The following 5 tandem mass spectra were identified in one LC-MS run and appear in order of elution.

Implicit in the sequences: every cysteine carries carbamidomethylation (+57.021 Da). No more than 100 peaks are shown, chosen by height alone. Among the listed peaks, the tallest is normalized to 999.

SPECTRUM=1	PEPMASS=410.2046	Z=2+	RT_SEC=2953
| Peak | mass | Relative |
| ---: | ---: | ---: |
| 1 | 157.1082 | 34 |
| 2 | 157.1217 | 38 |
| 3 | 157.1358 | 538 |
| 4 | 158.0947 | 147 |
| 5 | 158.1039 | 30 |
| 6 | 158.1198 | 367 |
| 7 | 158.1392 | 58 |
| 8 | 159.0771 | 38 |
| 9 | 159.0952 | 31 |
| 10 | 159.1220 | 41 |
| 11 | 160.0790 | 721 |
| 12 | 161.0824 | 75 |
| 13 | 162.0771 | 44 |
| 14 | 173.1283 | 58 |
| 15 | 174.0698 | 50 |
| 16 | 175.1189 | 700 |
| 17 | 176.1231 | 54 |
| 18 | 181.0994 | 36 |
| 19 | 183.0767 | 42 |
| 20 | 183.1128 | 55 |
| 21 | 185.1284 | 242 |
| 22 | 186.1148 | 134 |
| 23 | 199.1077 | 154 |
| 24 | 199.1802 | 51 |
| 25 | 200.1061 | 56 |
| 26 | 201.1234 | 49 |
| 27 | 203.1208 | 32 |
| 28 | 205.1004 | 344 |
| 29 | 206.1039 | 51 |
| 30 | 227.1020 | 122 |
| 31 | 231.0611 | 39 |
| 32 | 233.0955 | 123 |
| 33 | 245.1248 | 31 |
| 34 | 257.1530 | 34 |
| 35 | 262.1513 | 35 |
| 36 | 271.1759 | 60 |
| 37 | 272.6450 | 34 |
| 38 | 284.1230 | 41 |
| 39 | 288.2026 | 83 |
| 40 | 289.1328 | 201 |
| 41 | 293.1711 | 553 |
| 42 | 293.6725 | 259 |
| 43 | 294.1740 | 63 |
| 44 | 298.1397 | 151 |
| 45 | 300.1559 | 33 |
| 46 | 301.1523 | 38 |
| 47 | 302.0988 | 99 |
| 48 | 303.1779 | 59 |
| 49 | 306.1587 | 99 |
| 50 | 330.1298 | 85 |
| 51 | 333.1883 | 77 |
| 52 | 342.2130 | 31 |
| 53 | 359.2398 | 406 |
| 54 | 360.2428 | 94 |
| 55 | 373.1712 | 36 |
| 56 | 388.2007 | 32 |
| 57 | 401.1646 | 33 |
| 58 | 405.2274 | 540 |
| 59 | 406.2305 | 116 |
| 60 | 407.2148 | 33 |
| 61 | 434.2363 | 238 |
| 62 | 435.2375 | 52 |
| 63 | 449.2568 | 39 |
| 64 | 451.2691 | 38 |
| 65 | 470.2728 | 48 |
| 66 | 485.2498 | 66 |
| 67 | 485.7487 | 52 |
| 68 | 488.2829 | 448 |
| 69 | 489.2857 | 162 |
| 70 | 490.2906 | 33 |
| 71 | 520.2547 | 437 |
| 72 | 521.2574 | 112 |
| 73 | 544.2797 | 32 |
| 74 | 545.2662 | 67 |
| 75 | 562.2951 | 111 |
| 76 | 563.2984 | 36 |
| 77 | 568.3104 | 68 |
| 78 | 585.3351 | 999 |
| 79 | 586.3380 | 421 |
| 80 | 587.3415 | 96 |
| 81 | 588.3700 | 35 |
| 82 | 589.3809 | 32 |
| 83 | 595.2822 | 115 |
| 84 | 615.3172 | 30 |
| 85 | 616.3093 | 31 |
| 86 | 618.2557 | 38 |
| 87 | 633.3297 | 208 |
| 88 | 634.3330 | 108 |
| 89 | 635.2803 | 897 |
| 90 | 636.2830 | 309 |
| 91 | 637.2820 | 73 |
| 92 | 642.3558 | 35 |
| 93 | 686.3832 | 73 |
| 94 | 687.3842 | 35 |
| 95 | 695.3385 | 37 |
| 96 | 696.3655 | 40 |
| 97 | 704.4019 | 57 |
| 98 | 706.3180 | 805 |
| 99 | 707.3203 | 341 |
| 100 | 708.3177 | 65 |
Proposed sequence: LADDVMR, near certain
Matched peaks:
y1 175.1189
y2 306.1587
y3 405.2274
y4 520.2547
y5 635.2803
y6 706.3180
b2 185.1284
b3 300.1559
y1-H2O 157.1082
y1-NH3 158.0947
y2-NH3 289.1328
y3-NH3 388.2007
y5-NH3 618.2557
a2 157.1358
internal-ADD 302.0988
internal-DDV 330.1298
internal-ADDV 401.1646
y1 iso1 176.1231
y3 iso1 406.2305
y4 iso1 521.2574
y5 iso1 636.2830
y5 iso2 637.2820
y6 iso1 707.3203
y6 iso2 708.3177
Apparently also in the isolation window: MTPEALR, 2+, precursor 409.22. Ions: b2 233.0955, y2 288.2026, y3 359.2398, y4 488.2829, y5 585.3351, y6 686.3832

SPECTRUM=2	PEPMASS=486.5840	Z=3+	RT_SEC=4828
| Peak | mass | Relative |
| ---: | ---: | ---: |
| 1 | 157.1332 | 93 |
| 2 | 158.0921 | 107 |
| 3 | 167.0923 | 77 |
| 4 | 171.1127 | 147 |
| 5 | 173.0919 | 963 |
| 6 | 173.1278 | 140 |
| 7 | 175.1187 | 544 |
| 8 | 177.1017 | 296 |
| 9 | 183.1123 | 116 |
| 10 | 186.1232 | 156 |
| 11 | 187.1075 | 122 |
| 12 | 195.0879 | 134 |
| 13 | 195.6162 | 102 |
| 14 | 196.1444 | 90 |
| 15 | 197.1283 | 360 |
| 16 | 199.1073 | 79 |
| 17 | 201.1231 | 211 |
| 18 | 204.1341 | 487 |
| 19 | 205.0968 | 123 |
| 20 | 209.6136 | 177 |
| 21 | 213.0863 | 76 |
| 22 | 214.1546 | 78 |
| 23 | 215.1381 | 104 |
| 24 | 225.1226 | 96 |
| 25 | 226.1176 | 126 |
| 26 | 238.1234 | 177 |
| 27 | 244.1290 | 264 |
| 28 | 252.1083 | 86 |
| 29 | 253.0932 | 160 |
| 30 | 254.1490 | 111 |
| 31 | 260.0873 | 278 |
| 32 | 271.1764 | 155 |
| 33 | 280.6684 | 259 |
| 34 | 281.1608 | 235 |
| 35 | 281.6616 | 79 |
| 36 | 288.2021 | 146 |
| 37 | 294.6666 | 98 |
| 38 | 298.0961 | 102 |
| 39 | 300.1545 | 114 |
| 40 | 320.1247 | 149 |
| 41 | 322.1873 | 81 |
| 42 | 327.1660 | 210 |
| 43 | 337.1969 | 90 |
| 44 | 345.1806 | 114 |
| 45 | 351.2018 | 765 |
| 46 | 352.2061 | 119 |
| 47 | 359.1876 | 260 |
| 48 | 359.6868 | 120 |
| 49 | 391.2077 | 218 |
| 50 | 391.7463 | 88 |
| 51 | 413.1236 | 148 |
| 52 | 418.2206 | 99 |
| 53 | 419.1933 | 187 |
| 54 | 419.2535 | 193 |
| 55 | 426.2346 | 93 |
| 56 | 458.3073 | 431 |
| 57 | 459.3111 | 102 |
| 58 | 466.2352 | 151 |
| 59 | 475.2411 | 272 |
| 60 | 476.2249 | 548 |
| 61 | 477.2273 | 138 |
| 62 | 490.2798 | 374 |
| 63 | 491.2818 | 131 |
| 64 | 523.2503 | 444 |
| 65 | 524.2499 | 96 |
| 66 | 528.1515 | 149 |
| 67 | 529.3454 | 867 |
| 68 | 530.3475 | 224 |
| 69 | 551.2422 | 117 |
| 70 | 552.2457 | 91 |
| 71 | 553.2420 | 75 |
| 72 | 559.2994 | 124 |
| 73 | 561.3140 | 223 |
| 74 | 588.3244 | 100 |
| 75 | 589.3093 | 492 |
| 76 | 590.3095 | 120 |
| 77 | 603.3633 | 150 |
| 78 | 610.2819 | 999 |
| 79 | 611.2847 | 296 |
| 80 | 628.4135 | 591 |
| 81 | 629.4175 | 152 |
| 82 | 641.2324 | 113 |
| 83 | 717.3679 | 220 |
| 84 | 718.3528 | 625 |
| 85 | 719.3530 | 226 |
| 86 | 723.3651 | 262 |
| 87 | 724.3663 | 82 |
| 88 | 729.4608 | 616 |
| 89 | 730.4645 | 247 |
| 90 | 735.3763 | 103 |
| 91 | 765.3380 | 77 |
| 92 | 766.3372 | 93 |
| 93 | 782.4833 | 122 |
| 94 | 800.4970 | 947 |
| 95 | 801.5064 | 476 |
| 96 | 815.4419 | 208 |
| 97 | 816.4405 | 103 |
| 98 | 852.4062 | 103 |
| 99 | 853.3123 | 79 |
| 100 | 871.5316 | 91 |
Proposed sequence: QLGHGLEISGDFGK, near certain
Matched peaks:
y2 204.1341
y3 351.2018
y5 523.2503
y6 610.2819
y7 723.3651
y8 852.4062
b7 735.3763
y2-H2O 186.1232
y2-NH3 187.1075
b2-NH3 225.1226
b3-H2O 281.1608
b4-H2O 418.2206
b4-H2O++ 209.6136
b5-H2O 475.2411
b5-NH3 476.2249
b5-H2O++ 238.1234
b6-H2O 588.3244
b6-NH3 589.3093
b6-H2O++ 294.6666
b7-H2O 717.3679
b7-NH3 718.3528
b7-H2O++ 359.1876
a2 214.1546
a3 271.1764
internal-GHG 252.1083
internal-SGD 260.0873
internal-GLE 300.1545
internal-GDF 320.1247
y3 iso1 352.2061
b7-H2O++ iso1 359.6868
b5-NH3 iso1 477.2273
y5 iso1 524.2499
b6-NH3 iso1 590.3095
y6 iso1 611.2847
b7-NH3 iso1 719.3530
y7 iso1 724.3663
Apparently also in the isolation window: TAATVAGLLR, 2+, precursor 486.79. Ions: b2 173.0919, y1 175.1187, b3 244.1290, y2 288.2021, y4 458.3073, y5 529.3454, y6 628.4135, y7 729.4608, y8 800.4970, y9 871.5316

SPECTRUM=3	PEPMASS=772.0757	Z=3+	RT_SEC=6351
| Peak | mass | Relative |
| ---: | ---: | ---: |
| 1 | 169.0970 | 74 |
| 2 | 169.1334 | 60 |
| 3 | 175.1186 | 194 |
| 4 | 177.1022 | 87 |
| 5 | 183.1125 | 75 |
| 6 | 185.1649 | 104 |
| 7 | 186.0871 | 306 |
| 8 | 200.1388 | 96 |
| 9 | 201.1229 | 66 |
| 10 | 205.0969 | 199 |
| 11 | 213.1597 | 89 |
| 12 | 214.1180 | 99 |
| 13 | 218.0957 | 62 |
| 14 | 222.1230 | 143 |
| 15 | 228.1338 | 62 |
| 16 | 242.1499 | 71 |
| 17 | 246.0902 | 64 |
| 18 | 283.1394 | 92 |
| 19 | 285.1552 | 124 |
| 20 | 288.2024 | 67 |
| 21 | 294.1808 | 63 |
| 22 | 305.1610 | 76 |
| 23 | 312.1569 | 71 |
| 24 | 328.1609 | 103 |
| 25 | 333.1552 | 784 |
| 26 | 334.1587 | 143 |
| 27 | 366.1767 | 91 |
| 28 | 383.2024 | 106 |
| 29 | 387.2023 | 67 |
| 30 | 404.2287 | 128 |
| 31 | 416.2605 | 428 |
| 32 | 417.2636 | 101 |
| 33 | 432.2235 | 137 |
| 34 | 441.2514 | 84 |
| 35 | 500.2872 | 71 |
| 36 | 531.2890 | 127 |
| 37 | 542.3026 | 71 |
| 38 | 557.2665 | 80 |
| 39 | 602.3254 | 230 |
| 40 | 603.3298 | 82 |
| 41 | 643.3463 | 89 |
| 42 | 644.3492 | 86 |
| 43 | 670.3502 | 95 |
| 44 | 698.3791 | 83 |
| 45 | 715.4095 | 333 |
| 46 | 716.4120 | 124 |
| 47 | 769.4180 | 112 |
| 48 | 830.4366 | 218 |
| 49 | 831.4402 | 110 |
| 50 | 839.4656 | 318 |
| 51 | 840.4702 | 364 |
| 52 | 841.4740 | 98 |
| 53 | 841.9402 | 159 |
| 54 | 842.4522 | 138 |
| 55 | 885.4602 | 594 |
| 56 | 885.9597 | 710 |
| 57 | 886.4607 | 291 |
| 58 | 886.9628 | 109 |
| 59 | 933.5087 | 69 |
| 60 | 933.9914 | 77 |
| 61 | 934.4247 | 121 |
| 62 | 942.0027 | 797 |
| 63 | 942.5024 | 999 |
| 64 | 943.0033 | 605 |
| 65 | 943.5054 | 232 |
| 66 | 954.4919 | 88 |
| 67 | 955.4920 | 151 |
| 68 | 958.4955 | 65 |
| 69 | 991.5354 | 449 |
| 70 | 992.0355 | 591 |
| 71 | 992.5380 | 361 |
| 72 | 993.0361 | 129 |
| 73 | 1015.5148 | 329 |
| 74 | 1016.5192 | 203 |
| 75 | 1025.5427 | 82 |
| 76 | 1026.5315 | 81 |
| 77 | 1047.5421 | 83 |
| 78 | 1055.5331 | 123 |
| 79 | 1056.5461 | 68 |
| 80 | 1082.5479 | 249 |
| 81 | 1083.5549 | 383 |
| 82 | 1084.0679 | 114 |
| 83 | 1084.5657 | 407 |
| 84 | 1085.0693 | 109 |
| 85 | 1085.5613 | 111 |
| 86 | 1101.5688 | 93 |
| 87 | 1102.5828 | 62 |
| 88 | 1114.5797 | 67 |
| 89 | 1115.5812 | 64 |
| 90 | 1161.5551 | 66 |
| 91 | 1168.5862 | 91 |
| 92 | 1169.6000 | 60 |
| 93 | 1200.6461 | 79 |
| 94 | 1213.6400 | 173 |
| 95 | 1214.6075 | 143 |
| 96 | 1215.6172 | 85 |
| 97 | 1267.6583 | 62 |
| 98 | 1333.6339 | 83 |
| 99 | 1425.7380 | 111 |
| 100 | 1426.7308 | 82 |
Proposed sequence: FGQVLSTRPDVVGQDLADQLR, near certain
Matched peaks:
y1 175.1186
y2 288.2024
y3 416.2605
y4 531.2890
y5 602.3254
y6 715.4095
y7 830.4366
y8 958.4955
y9 1015.5148
y10 1114.5797
y13 1425.7380
y15++ 841.9402
y16++ 885.4602
y17++ 942.0027
y18++ 991.5354
b2 205.0969
b3 333.1552
b4 432.2235
b10 1101.5688
b11 1200.6461
y6-NH3 698.3791
b10-H2O 1083.5549
b13-NH3++ 670.3502
a2 177.1022
a3 305.1610
a4 404.2287
internal-LS-H2O 183.1125
internal-VL-CO 185.1649
internal-GQ 186.0871
internal-QV-CO 200.1388
internal-LS 201.1229
internal-VL 213.1597
internal-QV 228.1338
internal-QL 242.1499
internal-GQV 285.1552
internal-PDV 312.1569
b3 iso1 334.1587
y3 iso1 417.2636
y5 iso1 603.3298
y6 iso1 716.4120
y7 iso1 831.4402
y16++ iso1 885.9597
y16++ iso2 886.4607
y16++ iso3 886.9628
y17++ iso1 942.5024
y17++ iso2 943.0033
y17++ iso3 943.5054
y18++ iso1 992.0355
y18++ iso2 992.5380
y18++ iso3 993.0361
y9 iso1 1016.5192
b10-H2O iso1 1084.5657
b10-H2O iso2 1085.5613
y10 iso1 1115.5812
y13 iso1 1426.7308

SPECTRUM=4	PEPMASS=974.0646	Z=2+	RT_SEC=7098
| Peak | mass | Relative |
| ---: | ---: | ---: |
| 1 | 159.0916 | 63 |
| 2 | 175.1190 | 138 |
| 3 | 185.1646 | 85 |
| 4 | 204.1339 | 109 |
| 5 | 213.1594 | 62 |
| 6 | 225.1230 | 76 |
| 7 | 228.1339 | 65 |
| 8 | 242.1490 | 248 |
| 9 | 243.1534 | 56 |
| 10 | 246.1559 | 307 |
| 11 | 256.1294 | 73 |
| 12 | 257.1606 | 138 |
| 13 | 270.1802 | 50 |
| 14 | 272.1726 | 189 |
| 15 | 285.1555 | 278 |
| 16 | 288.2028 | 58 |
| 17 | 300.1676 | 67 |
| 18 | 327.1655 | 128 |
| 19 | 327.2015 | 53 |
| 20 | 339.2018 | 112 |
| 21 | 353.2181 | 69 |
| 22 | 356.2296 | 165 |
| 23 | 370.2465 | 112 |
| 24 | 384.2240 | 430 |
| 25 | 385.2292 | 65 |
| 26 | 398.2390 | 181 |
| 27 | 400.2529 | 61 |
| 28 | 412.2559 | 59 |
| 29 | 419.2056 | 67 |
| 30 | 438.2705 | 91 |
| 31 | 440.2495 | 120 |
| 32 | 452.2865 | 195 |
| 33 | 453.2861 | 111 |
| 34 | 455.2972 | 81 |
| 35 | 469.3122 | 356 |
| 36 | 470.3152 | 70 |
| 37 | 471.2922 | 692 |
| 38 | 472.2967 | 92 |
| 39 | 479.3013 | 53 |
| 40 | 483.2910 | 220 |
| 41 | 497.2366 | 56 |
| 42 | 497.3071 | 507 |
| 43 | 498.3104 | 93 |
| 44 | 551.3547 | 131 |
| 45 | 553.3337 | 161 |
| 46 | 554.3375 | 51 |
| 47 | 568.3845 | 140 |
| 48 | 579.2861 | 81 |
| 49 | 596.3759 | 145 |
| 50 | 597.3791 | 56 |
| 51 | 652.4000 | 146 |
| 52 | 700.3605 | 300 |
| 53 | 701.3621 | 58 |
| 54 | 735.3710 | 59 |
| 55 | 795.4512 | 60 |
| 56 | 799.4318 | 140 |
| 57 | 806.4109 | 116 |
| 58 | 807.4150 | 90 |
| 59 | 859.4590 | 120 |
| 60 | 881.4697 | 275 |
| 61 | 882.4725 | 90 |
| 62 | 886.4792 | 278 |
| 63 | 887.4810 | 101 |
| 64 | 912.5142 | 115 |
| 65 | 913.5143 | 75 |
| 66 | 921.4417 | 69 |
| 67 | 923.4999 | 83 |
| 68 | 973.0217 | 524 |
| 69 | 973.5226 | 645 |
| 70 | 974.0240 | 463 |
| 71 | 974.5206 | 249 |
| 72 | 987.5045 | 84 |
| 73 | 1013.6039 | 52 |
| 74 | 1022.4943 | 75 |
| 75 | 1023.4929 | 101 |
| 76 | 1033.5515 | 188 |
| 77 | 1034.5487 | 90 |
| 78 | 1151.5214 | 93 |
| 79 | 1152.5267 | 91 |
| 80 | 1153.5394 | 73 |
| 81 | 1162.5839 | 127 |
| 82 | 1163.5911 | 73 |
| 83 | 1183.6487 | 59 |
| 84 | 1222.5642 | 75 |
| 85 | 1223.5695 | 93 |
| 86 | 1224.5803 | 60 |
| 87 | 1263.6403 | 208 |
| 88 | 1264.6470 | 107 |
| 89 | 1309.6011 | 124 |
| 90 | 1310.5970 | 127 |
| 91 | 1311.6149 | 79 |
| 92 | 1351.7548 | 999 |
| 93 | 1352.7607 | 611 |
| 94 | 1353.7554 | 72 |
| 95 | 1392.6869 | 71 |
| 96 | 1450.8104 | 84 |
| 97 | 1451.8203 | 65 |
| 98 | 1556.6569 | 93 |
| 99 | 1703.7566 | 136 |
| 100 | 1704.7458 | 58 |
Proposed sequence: VLGGGLVPASAILVGGDPGIGK, near certain
Matched peaks:
y2 204.1339
y5 471.2922
y8 700.3605
y9 799.4318
y10 912.5142
y15 1351.7548
b2 213.1594
b3 270.1802
b4 327.2015
b5 384.2240
b6 497.3071
b7 596.3759
y4-H2O 356.2296
b6-H2O 479.3013
a2 185.1646
a6 469.3122
a7 568.3845
internal-LGG 228.1339
internal-PAS 256.1294
internal-LGGG 285.1555
internal-PASA 327.1655
internal-PASAI 440.2495
internal-PASAIL 553.3337
b5 iso1 385.2292
a6 iso1 470.3152
y5 iso1 472.2967
b6 iso1 498.3104
internal-PASAIL iso1 554.3375
b7 iso1 597.3791
y8 iso1 701.3621
y10 iso1 913.5143
y15 iso1 1352.7607
y15 iso2 1353.7554

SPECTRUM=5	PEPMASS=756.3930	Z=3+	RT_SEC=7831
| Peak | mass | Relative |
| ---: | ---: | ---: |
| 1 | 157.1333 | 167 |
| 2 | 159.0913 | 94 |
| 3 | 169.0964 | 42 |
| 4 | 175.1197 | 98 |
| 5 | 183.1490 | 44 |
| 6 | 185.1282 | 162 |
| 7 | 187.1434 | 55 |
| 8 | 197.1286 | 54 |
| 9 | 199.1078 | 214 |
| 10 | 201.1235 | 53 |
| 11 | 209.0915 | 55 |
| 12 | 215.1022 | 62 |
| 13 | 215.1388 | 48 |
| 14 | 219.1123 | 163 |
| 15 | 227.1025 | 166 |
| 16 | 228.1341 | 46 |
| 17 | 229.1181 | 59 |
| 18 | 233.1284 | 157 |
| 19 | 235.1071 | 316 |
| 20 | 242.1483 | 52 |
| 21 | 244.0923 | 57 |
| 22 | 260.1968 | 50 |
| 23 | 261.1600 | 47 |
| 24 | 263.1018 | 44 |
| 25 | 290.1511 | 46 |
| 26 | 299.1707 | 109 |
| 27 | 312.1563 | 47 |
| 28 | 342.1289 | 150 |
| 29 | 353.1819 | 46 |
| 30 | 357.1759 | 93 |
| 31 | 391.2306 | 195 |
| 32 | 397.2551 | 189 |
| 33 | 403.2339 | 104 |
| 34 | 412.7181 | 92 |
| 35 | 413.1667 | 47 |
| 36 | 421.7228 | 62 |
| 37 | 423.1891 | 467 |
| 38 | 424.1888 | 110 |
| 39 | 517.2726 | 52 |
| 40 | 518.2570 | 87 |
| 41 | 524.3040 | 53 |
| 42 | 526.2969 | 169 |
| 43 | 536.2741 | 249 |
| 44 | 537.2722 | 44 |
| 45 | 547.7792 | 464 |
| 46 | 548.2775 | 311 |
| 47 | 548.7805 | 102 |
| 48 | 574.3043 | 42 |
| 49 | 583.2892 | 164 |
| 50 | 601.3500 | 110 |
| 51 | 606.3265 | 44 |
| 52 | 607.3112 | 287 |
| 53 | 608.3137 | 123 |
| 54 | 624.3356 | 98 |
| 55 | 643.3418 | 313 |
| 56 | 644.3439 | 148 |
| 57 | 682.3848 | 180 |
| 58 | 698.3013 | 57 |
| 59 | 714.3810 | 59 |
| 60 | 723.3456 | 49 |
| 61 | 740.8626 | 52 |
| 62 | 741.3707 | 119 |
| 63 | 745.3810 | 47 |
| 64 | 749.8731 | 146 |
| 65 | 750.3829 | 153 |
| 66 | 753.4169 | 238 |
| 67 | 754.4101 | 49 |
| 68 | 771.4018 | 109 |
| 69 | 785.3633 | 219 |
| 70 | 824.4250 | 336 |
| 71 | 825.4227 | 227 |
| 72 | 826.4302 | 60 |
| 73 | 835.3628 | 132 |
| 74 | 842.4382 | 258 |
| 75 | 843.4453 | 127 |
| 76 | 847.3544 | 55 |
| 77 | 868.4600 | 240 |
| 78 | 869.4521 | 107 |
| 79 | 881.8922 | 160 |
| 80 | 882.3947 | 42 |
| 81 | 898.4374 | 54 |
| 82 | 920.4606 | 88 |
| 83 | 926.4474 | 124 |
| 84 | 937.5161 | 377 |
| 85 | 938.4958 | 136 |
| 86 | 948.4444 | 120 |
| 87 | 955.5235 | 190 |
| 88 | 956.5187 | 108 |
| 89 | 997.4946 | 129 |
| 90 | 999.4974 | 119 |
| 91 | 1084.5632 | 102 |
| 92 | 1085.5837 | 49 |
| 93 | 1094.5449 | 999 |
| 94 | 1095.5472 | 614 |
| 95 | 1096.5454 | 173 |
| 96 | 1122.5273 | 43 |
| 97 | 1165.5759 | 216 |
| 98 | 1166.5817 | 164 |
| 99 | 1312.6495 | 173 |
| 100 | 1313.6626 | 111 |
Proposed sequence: QPVDLAFALFAPEDAGVEHLK, near certain
Matched peaks:
y2 260.1968
y3 397.2551
y4 526.2969
y6 682.3848
y7 753.4169
y8 868.4600
y9 997.4946
y10 1094.5449
y10++ 547.7792
y11 1165.5759
y11++ 583.2892
y12 1312.6495
b6 624.3356
b7 771.4018
b8 842.4382
b9 955.5235
b2-NH3 209.0915
b4-NH3 423.1891
b5-NH3 536.2741
b6-H2O 606.3265
b6-NH3 607.3112
b8-H2O 824.4250
b9-H2O 937.5161
b9-NH3 938.4958
prec-H2O+++ 750.3829
internal-AP 169.0964
internal-PV 197.1286
internal-PE-CO 199.1078
internal-DL-CO 201.1235
internal-VD 215.1022
internal-AF 219.1123
internal-PE 227.1025
internal-AGV 228.1341
internal-DL 229.1181
internal-DAG 244.0923
internal-LF 261.1600
internal-AFA 290.1511
internal-PVD 312.1563
internal-PED 342.1289
internal-AGVE 357.1759
internal-LAFA 403.2339
internal-APED 413.1667
internal-PVDLAF 643.3418
b4-NH3 iso1 424.1888
b5-NH3 iso1 537.2722
y10++ iso1 548.2775
y10++ iso2 548.7805
b6-NH3 iso1 608.3137
internal-PVDLAF iso1 644.3439
b8-H2O iso1 825.4227
b8-H2O iso2 826.4302
b8 iso1 843.4453
b9 iso1 956.5187
y10 iso1 1095.5472
y10 iso2 1096.5454
y11 iso1 1166.5817
y12 iso1 1313.6626
Apparently also in the isolation window: LANLDQLPPTGFTISCFPFK, 3+, precursor 756.06. Ions: b2 185.1282, b3 299.1707, y3 391.2306, y6 785.3633, y8 999.4974

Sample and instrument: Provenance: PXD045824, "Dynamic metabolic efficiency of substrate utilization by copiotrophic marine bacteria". Species in the dataset: Alteromonas macleodii and Ruegeria pomeroyi DSS-3. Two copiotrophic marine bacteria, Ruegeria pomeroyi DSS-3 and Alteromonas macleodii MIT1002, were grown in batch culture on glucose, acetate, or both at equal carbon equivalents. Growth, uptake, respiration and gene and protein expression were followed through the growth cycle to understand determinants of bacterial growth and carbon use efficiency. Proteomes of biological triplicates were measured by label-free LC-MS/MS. The sample: strain: DSS-3; material: cells; medium: acetate. The enzyme used for digestion was trypsin. The mass spectrometer used for acquisition was Orbitrap Fusion.